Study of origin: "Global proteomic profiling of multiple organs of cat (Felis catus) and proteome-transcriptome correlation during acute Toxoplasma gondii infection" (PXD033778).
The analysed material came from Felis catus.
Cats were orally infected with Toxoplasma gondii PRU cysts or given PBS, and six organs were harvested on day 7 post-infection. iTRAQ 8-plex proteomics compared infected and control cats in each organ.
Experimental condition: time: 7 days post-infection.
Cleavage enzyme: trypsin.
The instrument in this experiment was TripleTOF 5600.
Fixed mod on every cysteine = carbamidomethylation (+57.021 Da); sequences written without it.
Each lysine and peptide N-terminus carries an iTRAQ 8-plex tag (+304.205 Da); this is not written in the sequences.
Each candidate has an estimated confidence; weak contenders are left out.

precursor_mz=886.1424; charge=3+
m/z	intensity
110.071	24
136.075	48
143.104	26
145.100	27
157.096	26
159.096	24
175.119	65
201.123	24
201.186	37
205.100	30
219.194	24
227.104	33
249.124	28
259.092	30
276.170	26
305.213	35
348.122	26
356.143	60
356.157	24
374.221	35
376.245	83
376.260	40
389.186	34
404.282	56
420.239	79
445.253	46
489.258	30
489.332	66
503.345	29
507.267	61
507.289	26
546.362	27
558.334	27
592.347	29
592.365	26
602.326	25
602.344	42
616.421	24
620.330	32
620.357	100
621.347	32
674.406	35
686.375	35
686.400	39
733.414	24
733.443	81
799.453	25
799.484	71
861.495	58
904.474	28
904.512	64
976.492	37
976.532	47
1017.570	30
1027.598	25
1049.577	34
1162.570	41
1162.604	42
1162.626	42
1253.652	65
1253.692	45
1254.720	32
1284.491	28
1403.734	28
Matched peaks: 175.119 is y1 +R, 374.221 is y3 +AQ, 445.253 is y4 +A, 558.334 is y5 +L, 686.400 is y6 +Q, 799.484 is y7 +L, 1027.598 is y9 +EV, 1253.692 is y11 +PE, 376.245 is b1 +A, 489.332 is b2 +I, 546.362 is b3 +G, 674.406 is b4 +Q, 904.512 is b6 +TE, 1017.570 is b7 +L, 1403.734 is b11, 356.143 is PEE internal, 305.213 is cleaved tag
Putative IDs: {"AIGQTELNASNPEEVLQLAAQR": "confident"}
PTMs: only the fixed ones
Molecular formula: C106[13C]7H190N33[15N]O39
Theoretical neutral mass: 2655.4135 Da
Precursor mass error: -3.0 ppm
Explained intensity: 31%
Backbone bonds with an ion: 14 of 21
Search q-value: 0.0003
Organism: Felis catus
Measured neutral mass: 2655.405 Da
Order not fixed by the main ion series: T5-E6, N8-N11, P12-E13, E14-V15, A20-Q21